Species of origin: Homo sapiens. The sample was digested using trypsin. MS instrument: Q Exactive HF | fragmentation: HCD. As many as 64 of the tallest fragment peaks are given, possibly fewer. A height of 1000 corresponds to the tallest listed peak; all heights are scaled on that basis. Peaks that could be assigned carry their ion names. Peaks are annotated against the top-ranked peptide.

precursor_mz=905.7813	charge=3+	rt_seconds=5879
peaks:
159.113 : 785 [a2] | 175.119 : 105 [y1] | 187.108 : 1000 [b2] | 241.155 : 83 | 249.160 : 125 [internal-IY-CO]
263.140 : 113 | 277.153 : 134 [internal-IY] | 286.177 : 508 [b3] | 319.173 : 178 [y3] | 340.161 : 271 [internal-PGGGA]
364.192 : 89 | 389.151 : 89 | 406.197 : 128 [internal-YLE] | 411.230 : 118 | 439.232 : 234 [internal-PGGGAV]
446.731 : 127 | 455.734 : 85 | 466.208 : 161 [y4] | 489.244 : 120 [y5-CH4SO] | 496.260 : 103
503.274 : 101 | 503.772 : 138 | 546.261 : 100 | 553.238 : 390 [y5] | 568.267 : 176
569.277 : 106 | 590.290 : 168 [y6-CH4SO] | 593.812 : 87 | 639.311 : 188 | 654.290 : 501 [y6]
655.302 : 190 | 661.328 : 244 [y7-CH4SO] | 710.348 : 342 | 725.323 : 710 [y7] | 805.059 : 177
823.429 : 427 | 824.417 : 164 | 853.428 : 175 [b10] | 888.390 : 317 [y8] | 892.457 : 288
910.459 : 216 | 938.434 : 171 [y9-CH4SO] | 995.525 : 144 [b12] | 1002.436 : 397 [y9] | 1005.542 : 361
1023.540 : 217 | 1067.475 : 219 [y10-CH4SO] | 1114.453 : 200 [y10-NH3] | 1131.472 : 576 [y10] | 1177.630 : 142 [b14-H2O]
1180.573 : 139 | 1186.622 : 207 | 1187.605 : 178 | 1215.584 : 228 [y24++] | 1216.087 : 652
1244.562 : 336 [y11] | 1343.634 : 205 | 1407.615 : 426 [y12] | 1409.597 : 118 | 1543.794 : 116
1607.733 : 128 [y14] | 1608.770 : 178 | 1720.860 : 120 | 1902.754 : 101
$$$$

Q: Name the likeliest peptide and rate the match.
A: SVVPGGGAVEAALSIYLENYATSM[Oxidation]GSR
P(correct): 99%

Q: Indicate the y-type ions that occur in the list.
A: y1, y3, y4, y5, y6, y7, y8, y9, y10, y11, y12, y14 and y24.

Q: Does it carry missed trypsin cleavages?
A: Zero.

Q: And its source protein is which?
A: T-complex protein 1 subunit alpha (TCP1, P17987), residues 407 to 433.

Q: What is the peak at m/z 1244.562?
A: The peak at m/z 1244.562 comes from y11, that is, the last 11 residues (LENYATSMGSR), charge 1+.